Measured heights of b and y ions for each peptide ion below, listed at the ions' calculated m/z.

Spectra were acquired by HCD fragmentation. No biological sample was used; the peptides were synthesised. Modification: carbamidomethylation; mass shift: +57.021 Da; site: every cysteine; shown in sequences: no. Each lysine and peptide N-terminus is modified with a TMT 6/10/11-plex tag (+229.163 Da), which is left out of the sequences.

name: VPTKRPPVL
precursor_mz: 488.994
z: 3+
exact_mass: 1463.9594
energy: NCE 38
132.102   13 <y1>
231.170   6 <y2>
328.223   9 <y3>
329.239   62 <b1>
425.276   36 <y4>
442.802   16 <b4^2+>
469.821   2 <y6^2+>
520.345   2 <y7^2+>
520.853   12 <b5^2+>
527.339   1 <b3>
568.871   100 <y8^2+>
569.379   59 <b6^2+>
581.377   1 <y5>
617.905   1 <b7^2+>
667.440   2 <b8^2+>
1136.735   3 <y8>
1137.751   2 <b6>

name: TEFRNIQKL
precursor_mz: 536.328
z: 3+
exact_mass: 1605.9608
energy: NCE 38
132.102   4 <y1>
331.218   13 <b1>
382.219   34 <b4^2+>
439.240   13 <b5^2+>
460.260   82 <b2>
489.360   53 <y2>
495.782   4 <b6^2+>
559.811   11 <b7^2+>
574.361   100 <y7^2+>
607.329   21 <b3>
617.418   56 <y3>
638.882   9 <y8^2+>
730.502   15 <y4>
844.545   19 <y5>
1118.616   4 <b7>

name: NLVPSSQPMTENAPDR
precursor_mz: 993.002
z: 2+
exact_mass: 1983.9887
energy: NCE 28
175.119   14 <y1>
344.213   14 <b1>
457.297   43 <b2>
556.366   100 <b3>
955.541   7 <b7>
1030.462   7 <y9>
1429.638   43 <y13>

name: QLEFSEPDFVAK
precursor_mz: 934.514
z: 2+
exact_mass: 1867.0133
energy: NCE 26
358.229   39 <b1>
376.276   32 <y1>
447.313   31 <y2>
471.313   29 <b2>
546.381   11 <y3>
600.355   44 <b3>
693.450   66 <y4>
747.424   28 <b4>
834.456   15 <b5>
905.529   100 <y6>
963.498   83 <b6>
1034.572   16 <y7>
1121.604   26 <y8>
1175.578   50 <b8>
1268.672   28 <y9>
1322.647   8 <b9>
1397.715   21 <y10>
1421.715   18 <b10>
1510.799   25 <y11>

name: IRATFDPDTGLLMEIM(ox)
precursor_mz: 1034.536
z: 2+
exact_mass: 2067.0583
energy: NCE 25
166.053   14 <y1>
279.137   18 <y2>
343.254   5 <b1>
408.180   8 <y3>
539.220   9 <y4>
573.311   9 <b8^2+>
652.304   6 <y5>
708.888   10 <b11^2+>
765.430   33 <b12^2+>
830.950   19 <b13^2+>
895.471   88 <b14^2+>
923.458   5 <y8>
933.536   100 <b6>
952.013   52 <b15^2+>
1135.537   36 <y10>
1145.615   9 <b8>
1416.768   5 <b11>

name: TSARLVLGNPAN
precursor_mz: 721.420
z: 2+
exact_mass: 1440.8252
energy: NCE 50
133.061   63 <y1>
204.098   74 <y2>
301.151   67 <y3>
331.218   89 <b1>
418.250   100 <b2>
429.274   19 <b6^2+>
485.816   7 <b7^2+>
489.287   93 <b3>
514.327   22 <b8^2+>
571.348   26 <b9^2+>
619.875   4 <b10^2+>
645.388   33 <b4>
655.393   11 <b11^2+>
758.472   7 <b5>
857.541   7 <b6>
970.625   4 <b7>
1027.646   7 <b8>
1141.689   15 <b9>